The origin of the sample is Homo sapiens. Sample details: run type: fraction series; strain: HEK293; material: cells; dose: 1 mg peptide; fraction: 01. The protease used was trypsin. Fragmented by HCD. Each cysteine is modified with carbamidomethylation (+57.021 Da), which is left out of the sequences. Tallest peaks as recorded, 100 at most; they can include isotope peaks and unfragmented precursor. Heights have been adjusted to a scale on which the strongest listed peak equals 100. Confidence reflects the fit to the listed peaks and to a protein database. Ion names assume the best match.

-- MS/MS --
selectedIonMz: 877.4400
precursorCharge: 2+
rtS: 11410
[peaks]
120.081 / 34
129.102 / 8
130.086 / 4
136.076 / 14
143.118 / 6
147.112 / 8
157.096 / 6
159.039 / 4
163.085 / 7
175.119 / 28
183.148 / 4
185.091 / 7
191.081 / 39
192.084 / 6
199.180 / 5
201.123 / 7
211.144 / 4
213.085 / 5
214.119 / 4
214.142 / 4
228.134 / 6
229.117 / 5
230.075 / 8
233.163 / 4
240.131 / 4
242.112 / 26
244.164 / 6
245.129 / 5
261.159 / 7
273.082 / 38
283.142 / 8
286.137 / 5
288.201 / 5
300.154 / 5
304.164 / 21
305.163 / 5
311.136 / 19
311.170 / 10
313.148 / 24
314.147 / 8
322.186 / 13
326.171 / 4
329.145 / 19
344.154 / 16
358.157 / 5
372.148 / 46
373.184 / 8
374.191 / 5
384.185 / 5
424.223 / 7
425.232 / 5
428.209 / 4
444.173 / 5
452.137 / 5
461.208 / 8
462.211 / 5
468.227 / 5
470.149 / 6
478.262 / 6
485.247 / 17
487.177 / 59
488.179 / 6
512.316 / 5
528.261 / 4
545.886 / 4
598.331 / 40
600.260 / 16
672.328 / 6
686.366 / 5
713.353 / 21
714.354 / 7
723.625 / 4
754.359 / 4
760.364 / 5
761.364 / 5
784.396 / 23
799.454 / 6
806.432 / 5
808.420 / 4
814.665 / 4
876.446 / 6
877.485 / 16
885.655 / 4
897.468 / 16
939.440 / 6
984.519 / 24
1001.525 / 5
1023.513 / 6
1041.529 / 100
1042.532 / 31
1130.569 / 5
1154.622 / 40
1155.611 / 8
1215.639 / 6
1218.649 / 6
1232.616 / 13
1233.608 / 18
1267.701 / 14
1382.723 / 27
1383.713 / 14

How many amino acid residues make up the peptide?
The peptide is 15 residues long.

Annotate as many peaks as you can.
175.119 [y(1)] | 322.186 [y(2)] | 485.247 [y(3)] | 598.331 [y(4)] | 784.396 [y(6)] | 897.468 [y(7)] | 984.519 [y(8)] | 1154.622 [y(10)] | 1267.701 [y(11)] | 1382.723 [y(12)] | 159.039 [b(1)] | 273.082 [b(2)] | 372.148 [b(3)] | 487.177 [b(4)] | 600.260 [b(5)] | 713.353 [b(6)] | 1041.529 [b(10)] | 305.163 [y(2)-17] | 468.227 [y(3)-17] | 470.149 [b(4)-17] | 1023.513 [b(10)-18] | 344.154 [a(3)] | 201.123 [int. SL] | 214.119 [int. NV] | 229.117 [int. DL] | 283.142 [int. YF-28] | 300.154 [int. LAD] | 311.136 [int. YF] | 329.145 [int. NVD] | 424.223 [int. LYF] | 120.081 [immonium F] | 136.076 [immonium Y] | 488.179 [b(4) iso1] | 714.354 [b(6) iso1] | 1042.532 [b(10) iso1]

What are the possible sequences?
(carb)-DNVDLLGSLADLYFR
Certainty: 0.99
Other contenders: none

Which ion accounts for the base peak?
The ion at m/z 1041.529 is b(10), corresponding to the first 10 residues (DNVDLLGSLA), charge 1+.

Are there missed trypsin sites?
No.